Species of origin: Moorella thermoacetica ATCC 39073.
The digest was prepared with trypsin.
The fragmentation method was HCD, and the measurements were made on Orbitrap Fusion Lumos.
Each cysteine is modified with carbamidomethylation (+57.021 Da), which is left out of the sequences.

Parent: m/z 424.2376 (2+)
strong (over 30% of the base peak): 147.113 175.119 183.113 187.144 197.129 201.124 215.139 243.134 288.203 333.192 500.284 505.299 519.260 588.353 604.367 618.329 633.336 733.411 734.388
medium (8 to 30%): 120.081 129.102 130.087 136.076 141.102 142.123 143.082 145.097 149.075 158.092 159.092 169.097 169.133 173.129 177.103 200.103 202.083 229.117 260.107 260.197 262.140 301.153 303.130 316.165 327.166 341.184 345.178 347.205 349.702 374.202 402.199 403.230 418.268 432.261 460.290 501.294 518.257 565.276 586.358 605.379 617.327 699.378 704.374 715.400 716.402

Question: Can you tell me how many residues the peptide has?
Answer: Residues: 7.

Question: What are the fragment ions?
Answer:
129.102 y1-H2O
130.087 y1-NH3
147.113 y1
159.092 imm. W
187.144 a2
197.129 b2-H2O
215.139 b2
301.153 int. SNV
303.130 int. TSN
316.165 y2-NH3
333.192 y2
402.199 int. TSNV
432.261 y3
633.336 y5
734.388 y6

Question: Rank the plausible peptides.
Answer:
1. ITSNVWK | strong
Likely interfering peptide: LEVSGTIK (2+), giving b2 243.134, y2 260.197, y4 418.268, y5 505.299, y6 604.367, y7 733.411